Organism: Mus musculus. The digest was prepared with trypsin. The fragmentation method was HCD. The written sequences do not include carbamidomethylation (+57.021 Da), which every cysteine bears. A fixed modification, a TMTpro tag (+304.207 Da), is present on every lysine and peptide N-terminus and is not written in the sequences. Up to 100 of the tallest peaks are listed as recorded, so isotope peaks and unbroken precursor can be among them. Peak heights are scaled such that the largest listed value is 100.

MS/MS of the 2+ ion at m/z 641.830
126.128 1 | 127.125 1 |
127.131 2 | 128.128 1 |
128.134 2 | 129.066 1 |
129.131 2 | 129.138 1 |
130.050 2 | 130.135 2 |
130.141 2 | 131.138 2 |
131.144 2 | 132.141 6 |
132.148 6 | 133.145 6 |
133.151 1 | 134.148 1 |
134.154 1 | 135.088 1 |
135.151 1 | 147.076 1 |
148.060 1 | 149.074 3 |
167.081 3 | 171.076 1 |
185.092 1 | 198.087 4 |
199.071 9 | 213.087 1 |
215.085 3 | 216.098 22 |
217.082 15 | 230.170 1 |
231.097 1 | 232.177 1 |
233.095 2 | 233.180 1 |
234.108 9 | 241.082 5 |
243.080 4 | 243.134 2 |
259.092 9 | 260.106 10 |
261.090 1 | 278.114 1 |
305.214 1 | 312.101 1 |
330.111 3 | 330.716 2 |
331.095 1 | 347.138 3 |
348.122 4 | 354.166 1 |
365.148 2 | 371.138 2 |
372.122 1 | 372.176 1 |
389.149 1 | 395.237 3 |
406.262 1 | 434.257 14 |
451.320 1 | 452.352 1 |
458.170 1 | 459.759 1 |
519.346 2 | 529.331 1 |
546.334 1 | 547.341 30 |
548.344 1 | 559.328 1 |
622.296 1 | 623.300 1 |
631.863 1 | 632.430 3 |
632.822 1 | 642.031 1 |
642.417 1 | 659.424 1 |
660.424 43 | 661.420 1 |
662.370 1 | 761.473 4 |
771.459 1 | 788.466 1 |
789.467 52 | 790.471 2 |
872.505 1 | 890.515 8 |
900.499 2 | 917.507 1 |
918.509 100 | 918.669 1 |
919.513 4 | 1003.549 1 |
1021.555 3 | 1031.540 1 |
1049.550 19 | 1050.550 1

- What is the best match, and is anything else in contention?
  ELLEEMQS [very high, 99%]

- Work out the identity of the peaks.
  234.11 y2; 365.15 y3; 434.26 b1; 547.34 b2; 660.42 b3; 789.47 b4; 918.51 b5; 1049.55 b6; 216.10 y2-H2O; 217.08 y2-NH3; 347.14 y3-H2O; 348.12 y3-NH3; 529.33 b2-H2O; 771.46 b4-H2O; 900.50 b5-H2O; 1031.54 b6-H2O; 406.26 a1; 519.35 a2; 632.43 a3; 761.47 a4; 890.52 a5; 1021.56 a6; 632.82 parent-H2O++; 231.10 int. EE-CO; 233.10 int. EM-CO; 241.08 int. EE-H2O; 243.08 int. EM-H2O; 243.13 int. LE; 259.09 int. EE; 260.11 int. MQ; 261.09 int. EM; 354.17 int. LEE-H2O; 371.14 int. EMQ-H2O; 372.18 int. LEE; 389.15 int. EMQ; 305.21 tag ion; 126.13 reporter; 127.13 reporter; 127.13 reporter; 128.13 reporter; 128.13 reporter; 129.13 reporter; 129.14 reporter; 130.14 reporter; 130.14 reporter; 131.14 reporter; 131.14 reporter; 132.14 reporter; 132.15 reporter; 133.15 reporter; 133.15 reporter; 134.15 reporter; 134.15 reporter; 135.15 reporter; 548.34 b2 M+1; 790.47 b4 M+1; 919.51 b5 M+1; 1050.55 b6 M+1

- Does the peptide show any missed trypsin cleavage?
  No missed cleavages.

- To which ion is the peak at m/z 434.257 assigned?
  m/z 434.257 is identified as b1, representing the first residue (E), charge 1+.

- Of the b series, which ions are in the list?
  b1, b2, b3, b4, b5 and b6.